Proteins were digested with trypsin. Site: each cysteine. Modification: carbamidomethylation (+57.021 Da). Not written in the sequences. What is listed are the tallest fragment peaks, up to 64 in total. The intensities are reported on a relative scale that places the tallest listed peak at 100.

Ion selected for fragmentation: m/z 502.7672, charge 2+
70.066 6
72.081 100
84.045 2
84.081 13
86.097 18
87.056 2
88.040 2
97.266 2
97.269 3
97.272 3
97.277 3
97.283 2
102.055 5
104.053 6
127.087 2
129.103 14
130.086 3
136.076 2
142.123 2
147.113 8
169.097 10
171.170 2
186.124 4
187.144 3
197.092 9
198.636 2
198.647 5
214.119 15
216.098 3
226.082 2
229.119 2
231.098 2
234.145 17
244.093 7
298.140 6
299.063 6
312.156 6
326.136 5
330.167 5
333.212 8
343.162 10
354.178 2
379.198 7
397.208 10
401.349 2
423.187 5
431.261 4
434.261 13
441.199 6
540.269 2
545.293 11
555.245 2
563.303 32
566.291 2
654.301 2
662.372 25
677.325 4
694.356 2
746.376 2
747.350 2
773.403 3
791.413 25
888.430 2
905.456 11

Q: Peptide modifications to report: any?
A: No reportable modification.

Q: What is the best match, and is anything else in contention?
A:
1) VNEVETVSK - 0.99

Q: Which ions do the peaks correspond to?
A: 72.081: immonium V, 563.303: y5, 662.372: y6, 791.413: y7, 234.145: y2, 214.119: b2, 129.103: y1-H2O, 434.261: y4, 84.081: immonium K-NH3, 545.293: y5-H2O, 905.456: y8, 343.162: b3, 197.092: b2-NH3, 333.212: y3, 147.113: y1, 244.093: internal-NE, 312.156: internal-VET-H2O, 102.055: immonium E, 330.167: internal-VET, 326.136: b3-NH3, 186.124: a2, 773.403: y7-H2O, 216.098: internal-NE-CO, 130.086: y1-NH3, 226.082: internal-NE-H2O, 84.045: immonium E-H2O, 229.119: internal-EV, 87.056: immonium N, 888.430: y8-NH3, 231.098: internal-ET